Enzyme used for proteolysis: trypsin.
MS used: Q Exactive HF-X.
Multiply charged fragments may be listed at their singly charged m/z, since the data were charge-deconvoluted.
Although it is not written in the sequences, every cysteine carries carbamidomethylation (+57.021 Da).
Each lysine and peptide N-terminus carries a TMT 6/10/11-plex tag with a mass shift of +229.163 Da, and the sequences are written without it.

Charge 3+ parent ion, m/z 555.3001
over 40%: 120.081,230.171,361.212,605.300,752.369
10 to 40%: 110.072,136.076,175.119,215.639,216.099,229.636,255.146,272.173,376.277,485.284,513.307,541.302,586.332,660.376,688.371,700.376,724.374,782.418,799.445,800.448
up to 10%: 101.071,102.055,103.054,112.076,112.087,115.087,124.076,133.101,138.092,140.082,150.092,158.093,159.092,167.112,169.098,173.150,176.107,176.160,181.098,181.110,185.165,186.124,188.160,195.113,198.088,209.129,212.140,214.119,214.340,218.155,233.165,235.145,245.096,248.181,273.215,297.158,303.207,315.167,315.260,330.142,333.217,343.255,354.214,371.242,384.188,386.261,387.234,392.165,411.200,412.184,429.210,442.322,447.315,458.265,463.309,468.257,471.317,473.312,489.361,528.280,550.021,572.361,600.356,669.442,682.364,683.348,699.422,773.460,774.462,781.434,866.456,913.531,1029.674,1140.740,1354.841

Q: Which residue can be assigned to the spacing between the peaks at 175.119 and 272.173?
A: Spacing 97.054 -> proline (P), residue mass 97.053.

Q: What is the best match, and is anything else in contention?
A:
- MPM(+15.99)FIVNTNVPR [0.99]

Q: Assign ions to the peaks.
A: 605.300 -> b3+ | 120.081 -> F immonium | 361.212 -> b1+ | 230.171 -> cleaved tag | 752.369 -> b4+ | 700.376 -> y6+ | 255.146 -> y2-NH3+ | 541.302 -> b3-CH4SO+ | 272.173 -> y2+ | 799.445 -> y7+ | 724.374 -> a4+ | 216.099 -> NT internal | 688.371 -> b4-CH4SO+ | 586.332 -> y5+ | 175.119 -> y1+ | 485.284 -> y4+ | 782.418 -> y7-NH3+ | 683.348 -> y6-NH3+ | 333.217 -> a1+ | 458.265 -> b2+ | 429.210 -> VNTN internal | 245.096 -> PM(+15.99) internal | 371.242 -> y3+ | 214.119 -> VN internal | 392.165 -> PM(+15.99)F internal | 158.093 -> y1-NH3+ | 315.167 -> VNT internal | 330.142 -> NTN internal | 468.257 -> y4-NH3+ | 186.124 -> y3++ | 198.088 -> NT-H2O internal | 112.087 -> R-NH3 immonium | 354.214 -> y3-NH3+ | 682.364 -> y6-H2O+ | 297.158 -> VNT-H2O internal | 781.434 -> y7-H2O+